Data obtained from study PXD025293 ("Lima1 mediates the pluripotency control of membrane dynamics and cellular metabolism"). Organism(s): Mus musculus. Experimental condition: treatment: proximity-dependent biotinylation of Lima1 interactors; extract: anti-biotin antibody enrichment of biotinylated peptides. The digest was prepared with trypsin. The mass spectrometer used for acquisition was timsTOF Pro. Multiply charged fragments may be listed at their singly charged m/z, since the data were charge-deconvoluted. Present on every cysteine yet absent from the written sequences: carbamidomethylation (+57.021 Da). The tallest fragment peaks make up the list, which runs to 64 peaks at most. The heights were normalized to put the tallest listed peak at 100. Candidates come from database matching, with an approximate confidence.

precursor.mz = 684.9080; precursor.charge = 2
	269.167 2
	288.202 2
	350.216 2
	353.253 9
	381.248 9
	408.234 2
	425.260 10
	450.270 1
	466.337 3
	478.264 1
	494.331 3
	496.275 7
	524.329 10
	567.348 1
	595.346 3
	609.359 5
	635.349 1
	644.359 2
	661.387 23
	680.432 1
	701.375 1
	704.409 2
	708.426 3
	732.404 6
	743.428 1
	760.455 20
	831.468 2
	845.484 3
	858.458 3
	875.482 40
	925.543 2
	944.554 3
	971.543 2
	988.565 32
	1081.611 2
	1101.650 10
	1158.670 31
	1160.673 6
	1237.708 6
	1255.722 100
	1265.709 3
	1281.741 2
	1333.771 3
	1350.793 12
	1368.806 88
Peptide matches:
#1 LPGLIDVHVHLR 0.99
Calculated monoisotopic mass: 1367.8038 Da
Mass error: -1.7 ppm
Bonds covered: 10 of 11
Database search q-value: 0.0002
Organism: Mus musculus
Order taken from the database: L11-R12
Peak annotations: 288.202 y(2) | 350.216 internal-VHL | 353.253 a(4) | 381.248 b(4) | 408.234 y(3)-NH3 | 425.260 y(3) | 466.337 a(5) | 494.331 b(5) | 496.275 internal-PGLID | 524.329 y(4) | 595.346 internal-PGLIDV | 609.359 b(6) | 644.359 y(5)-NH3 | 661.387 y(5) | 680.432 a(7) | 708.426 b(7) | 743.428 y(6)-NH3 | 760.455 y(6) | 845.484 b(8) | 858.458 y(7)-NH3 | 875.482 y(7) | 944.554 b(9) | 971.543 y(8)-NH3 | 988.565 y(8) | 1081.611 b(10) | 1101.650 y(9) | 1158.670 y(10) | 1237.708 y(11)-H2O | 1255.722 y(11) | 1368.806 parent